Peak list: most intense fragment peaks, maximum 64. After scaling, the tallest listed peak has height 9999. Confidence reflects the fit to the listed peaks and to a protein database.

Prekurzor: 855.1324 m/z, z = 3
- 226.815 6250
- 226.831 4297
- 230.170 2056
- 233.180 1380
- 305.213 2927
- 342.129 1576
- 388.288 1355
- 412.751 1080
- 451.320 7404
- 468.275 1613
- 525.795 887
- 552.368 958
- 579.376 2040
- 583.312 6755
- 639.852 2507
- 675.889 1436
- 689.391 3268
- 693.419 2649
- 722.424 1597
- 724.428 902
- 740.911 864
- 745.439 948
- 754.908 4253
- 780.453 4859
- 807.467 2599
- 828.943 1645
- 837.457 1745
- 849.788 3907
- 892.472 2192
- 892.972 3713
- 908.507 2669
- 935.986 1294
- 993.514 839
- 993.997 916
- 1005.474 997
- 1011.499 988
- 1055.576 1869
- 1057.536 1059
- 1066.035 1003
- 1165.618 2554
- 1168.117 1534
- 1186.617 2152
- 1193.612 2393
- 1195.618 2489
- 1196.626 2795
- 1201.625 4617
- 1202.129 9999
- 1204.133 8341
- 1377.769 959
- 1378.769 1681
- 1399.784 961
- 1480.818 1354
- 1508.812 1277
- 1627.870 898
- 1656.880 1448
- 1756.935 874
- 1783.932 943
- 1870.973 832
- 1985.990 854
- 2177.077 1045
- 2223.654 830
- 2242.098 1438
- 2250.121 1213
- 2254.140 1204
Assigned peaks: 451.320 -> y1 +K[+304.2071], 579.376 -> y2 +Q, 693.419 -> y3 +N, 780.453 -> y4 +S, 908.507 -> y5 +Q, 1055.576 -> y6 +F, 1186.617 -> y7 +M, 468.275 -> b1 +[+304.2071]-Y, 412.751 -> b4++ +VTR, 525.795 -> b6++ +PE, 1165.618 -> b7 +D, 583.312 -> b7++, 639.852 -> b8++ +L, 1377.769 -> b9 +V, 689.391 -> b9++, 1508.812 -> b10 +M, 754.908 -> b10++, 1783.932 -> b12 +FQ, 892.472 -> b12++, 1870.973 -> b13 +S, 935.986 -> b13++, 807.467 -> b4-NH3, 1480.818 -> a10, 342.129 -> internal PED, 305.213 -> tag ion, 892.972 -> b12++ 13C
Top candidate: [+304.2071]-YVTRPEDLVMFQSNQK[+304.2071] [0.99]
Modifications: a TMTpro tag on the N-terminus and a TMTpro tag on K16; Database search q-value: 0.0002; Source protein: D,D-heptose 1,7-bisphosphate phosphatase (hisB, Q6MJ42); Residues: 60-75; Protein's organism: Bdellovibrio bacteriovorus; Precursor neutral mass: 2562.375 Da; Order taken from the database: V2-R4, P5-E6

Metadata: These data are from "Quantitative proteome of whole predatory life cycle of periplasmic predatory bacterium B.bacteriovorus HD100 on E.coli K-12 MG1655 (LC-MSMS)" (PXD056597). Sample: Bdellovibrio bacteriovorus HD100. The sample: strain: HD100 and K-12 MG1655; material: cell pellet; genotype: wild type; medium: Ca/HEPES buffer. Protein digestion was performed with trypsin. Spectrometer: Orbitrap Fusion Lumos.